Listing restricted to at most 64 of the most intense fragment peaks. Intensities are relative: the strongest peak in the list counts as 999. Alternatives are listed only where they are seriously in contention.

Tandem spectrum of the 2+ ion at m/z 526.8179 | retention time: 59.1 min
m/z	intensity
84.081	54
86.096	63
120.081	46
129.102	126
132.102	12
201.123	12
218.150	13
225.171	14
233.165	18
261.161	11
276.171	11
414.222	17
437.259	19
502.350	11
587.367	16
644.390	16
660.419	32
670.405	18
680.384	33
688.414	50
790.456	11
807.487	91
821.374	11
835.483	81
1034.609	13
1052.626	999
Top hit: RIFIGTFKA - good, 90%
Molecular formula: C51H81N13O11; Calculated monoisotopic mass: 1051.6179 Da; Error: +3.2 ppm; Order taken from the database: R1-G5, K8-A9
Peak assignments: 84.08 imm. K-NH3, 86.10 imm. L/I, 120.08 imm. F, 201.12 y2-NH3, 218.15 y2, 587.37 b5, 660.42 a6, 670.41 b6-H2O, 688.41 b6, 807.49 a7, 835.48 b7, 1052.63 precursor

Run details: The sample under study is from Homo sapiens. Sample conditions: run type: fraction series; strain: SK-N-MC expressing HLA-A*02:01; material: cells; health: Ewing sarcoma; treatment: untreated; extract: HLA class I peptides (bb7.2 immunoprecipitation); fraction: 4. The samples were not digested with a protease. Instrument = Orbitrap Fusion.